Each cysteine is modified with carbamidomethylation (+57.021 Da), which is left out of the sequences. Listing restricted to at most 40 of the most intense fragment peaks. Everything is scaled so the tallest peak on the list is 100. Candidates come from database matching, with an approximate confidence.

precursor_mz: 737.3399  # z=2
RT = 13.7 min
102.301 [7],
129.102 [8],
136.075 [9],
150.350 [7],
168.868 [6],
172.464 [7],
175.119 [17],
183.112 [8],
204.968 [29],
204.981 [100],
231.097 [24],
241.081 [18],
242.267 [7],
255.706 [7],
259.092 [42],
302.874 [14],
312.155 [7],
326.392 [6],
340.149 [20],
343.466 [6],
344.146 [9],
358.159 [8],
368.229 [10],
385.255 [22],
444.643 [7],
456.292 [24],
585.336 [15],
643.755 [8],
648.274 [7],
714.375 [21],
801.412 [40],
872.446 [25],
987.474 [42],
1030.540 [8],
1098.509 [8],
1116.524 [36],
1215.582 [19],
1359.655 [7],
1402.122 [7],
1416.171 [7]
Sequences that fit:
1. EEVEDASEEAPLR: firm
PTMs: none | Chemical formula: C60H96N16O27 | Calculated mass: 1472.6631 Da | Mass error: +1.5 ppm | Bond coverage: 10 of 12 | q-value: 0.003 | Protein: Isoform 2 of Sarcalumenin (Srl, Q7TQ48-1) | Taxon: Mus musculus
Interpreted peaks: 175.12 = y1, 231.10 = a2, 241.08 = b2-H2O, 259.09 = b2, 340.15 = b3-H2O, 344.15 = int(VED), 358.16 = b3, 368.23 = y3-NH3, 385.26 = y3, 456.29 = y4, 585.34 = y5, 714.38 = y6, 801.41 = y7, 872.45 = y8, 987.47 = y9, 1098.51 = y10-H2O, 1116.52 = y10, 1215.58 = y11

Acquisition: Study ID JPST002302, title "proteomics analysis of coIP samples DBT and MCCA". The sample analysed here came from Mus musculus. The digesting enzyme was trypsin. Instrument: Q Exactive; fragmentation: HCD.